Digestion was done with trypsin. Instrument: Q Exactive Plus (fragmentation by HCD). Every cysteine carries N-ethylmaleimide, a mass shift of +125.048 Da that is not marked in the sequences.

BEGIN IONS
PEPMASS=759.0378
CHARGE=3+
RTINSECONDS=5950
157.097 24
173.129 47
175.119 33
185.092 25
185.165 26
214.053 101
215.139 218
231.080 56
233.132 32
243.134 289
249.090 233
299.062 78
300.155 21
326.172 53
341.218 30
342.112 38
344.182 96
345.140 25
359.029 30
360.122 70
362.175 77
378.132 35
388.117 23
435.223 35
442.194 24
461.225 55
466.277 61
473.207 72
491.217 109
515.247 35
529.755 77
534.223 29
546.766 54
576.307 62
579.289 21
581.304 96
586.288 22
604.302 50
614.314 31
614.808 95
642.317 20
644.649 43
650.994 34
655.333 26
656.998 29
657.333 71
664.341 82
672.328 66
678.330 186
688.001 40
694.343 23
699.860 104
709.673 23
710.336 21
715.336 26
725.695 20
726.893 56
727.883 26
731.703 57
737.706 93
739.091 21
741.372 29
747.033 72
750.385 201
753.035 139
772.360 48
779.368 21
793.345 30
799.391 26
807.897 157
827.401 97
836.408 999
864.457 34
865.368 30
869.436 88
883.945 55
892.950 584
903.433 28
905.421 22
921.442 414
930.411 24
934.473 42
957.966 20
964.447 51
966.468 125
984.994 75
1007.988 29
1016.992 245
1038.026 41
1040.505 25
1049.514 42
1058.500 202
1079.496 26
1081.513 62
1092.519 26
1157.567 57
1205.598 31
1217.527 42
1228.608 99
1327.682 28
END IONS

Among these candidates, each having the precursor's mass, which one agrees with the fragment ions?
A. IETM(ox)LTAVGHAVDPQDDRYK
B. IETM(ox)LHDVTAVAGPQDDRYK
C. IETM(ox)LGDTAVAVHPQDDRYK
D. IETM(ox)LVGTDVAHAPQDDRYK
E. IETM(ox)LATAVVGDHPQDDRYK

C, that is, IETM(ox)LGDTAVAVHPQDDRYK. How many b and y ions match? 15 for A, 16 for B, 25 for C, 15 for D and 16 for E.

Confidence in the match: 0.99
Labelled peaks: 466.277 y3; 581.304 y4; 921.442 y7; 461.225 y7^2; 1058.500 y8; 529.755 y8^2; 1157.567 y9; 579.289 y9^2; 1228.608 y10; 614.808 y10^2; 1327.682 y11; 664.341 y11^2; 699.860 y12^2; 750.385 y13^2; 807.897 y14^2; 836.408 y15^2; 892.950 y16^2; 966.468 y17^2; 644.649 y17^3; 1016.992 y18^2; 678.330 y18^3; 1081.513 y19^2; 243.134 b2; 344.182 b3; 491.217 b4; 604.302 b5; 905.421 b17^2; 903.433 y7-18; 655.333 y11-18^2; 741.372 y13-18^2; 799.391 y14-17^2; 827.401 y15-18^2; 883.945 y16-18^2; 934.473 y17-64^2; 984.994 y18-64^2; 1007.988 y18-18^2; 1049.514 y19-64^2; 326.172 b3-18; 473.207 b4-18; 586.288 b5-18; 215.139 a2; 576.307 a5; 737.706 prec-64^3; 753.035 prec-18^3; 231.080 TM(ox)-18 internal; 249.090 TM(ox) internal; 341.218 AVAV internal; 345.140 GDTA internal; 360.122 ETM(ox)-18 internal; 362.175 TM(ox)L internal; 378.132 ETM(ox) internal